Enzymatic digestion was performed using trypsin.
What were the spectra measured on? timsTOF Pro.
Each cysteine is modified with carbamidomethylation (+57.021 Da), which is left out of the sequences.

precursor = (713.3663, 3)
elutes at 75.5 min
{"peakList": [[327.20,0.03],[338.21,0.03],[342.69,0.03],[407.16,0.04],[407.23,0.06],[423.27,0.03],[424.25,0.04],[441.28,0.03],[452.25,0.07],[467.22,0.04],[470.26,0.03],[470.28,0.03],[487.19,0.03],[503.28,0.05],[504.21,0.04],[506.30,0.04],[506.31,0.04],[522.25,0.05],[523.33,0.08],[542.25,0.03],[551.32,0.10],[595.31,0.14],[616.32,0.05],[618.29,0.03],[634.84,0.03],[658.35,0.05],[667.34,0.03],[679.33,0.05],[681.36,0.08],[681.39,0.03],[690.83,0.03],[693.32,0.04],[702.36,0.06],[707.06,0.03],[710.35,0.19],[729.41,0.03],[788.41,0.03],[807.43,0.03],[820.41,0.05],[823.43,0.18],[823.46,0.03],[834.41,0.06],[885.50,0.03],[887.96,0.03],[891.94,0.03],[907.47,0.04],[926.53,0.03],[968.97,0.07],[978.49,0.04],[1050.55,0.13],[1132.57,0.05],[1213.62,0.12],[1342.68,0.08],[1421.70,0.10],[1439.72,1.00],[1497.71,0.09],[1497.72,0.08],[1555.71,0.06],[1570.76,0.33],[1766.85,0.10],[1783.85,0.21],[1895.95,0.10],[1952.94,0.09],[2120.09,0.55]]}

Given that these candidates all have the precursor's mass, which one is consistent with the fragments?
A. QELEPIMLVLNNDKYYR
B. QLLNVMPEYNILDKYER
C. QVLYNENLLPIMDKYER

Best fit: B

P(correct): 0.99
Annotated peaks: int LNV = 327.20 | b3-17 = 338.21 | b4-17 = 452.25 | y3 = 467.22 | int PEYN = 504.21 | b5-17 = 551.32 | y4 = 595.31 | b6-18 = 681.36 | y5-17 = 693.32 | y5 = 710.35 | y6 = 823.43 | b8-18 = 907.47 | y8 = 1050.55 | y9 = 1213.62 | y10 = 1342.68 | y11-18 = 1421.70 | y11 = 1439.72 | y12 = 1570.76 | y14-17 = 1766.85 | y14 = 1783.85
Probably co-isolated: AIGIDLGTTYSCVGIFQHGK/3 at m/z 713.02, with b5 = 470.26 | y5 = 616.32 | y6 = 729.41 | y8 = 885.50 | y13 = 1497.71 | y18 = 1952.94